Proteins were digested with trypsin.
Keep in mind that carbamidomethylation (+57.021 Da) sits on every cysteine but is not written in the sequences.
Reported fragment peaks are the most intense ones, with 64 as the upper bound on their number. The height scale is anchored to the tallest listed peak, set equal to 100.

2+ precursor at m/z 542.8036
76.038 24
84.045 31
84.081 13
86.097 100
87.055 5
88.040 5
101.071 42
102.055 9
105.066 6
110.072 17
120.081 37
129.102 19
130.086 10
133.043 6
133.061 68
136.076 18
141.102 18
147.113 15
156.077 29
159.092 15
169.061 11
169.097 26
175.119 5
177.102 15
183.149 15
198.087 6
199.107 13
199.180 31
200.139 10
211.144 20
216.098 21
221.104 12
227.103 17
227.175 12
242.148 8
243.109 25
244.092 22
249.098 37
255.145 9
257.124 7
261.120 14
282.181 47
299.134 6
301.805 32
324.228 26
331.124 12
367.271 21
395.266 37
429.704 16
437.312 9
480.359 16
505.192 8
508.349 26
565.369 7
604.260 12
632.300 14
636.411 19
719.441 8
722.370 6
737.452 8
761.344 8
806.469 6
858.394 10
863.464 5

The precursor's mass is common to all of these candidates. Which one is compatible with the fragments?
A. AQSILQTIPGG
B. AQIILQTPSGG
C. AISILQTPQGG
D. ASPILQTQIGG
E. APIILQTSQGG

Option E: APIILQTSQGG. b and y ions matched in the spectrum: 2 for A, 2 for B, 3 for C, 2 for D and 9 for E.

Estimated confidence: 99%
Assigned peaks: y1+ = 76.038, Q-NH3 immonium = 84.045, L/I immonium = 86.097, Q immonium = 101.071, y2+ = 133.061, a2+ = 141.102, b2+ = 169.097, y3-H2O+ = 243.109, y3-NH3+ = 244.092, y3+ = 261.120, b3+ = 282.181, PII internal = 324.228, y4-NH3+ = 331.124, a4+ = 367.271, b4+ = 395.266, PIIL internal = 437.312, b5+ = 508.349, PIILQ internal = 565.369, b6+ = 636.411, b7-H2O+ = 719.441, b7+ = 737.452, b8-H2O+ = 806.469